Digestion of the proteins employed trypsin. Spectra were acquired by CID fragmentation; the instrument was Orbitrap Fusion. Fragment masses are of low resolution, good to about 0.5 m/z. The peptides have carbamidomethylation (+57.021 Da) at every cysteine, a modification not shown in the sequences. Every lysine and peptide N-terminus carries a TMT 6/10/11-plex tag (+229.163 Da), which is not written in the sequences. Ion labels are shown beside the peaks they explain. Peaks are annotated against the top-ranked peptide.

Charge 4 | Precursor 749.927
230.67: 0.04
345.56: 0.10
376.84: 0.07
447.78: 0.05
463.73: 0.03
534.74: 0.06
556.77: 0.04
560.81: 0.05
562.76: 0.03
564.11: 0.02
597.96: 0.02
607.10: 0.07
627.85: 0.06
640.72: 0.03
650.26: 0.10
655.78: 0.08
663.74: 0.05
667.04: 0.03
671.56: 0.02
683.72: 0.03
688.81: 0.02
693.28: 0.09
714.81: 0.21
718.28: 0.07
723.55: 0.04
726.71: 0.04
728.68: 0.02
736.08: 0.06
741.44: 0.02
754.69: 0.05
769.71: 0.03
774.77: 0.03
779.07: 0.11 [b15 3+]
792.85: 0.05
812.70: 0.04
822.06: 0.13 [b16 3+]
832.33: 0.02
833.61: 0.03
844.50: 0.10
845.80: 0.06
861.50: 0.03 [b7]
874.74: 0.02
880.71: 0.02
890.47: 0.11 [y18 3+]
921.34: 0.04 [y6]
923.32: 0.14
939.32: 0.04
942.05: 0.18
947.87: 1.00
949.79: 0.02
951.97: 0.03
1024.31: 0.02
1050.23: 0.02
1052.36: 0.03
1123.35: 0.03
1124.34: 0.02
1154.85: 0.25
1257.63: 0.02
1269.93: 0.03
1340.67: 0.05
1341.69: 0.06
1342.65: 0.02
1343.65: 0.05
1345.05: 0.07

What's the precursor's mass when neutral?
Neutral mass: 2995.679 Da; formula: (m/z − 1.00728) × 4.

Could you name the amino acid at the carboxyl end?
It is lysine (K).

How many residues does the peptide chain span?
It contains 19 residues.

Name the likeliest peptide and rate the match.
{"VSSTGLSLKKEEEEEEASK": "99%"}

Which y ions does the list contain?
y6 and y18.

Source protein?
Alpha-internexin (INA, Q16352), residues 439 to 457.

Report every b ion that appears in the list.
b7, b15 and b16.

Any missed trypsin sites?
It contains 2, located after K9 and K10.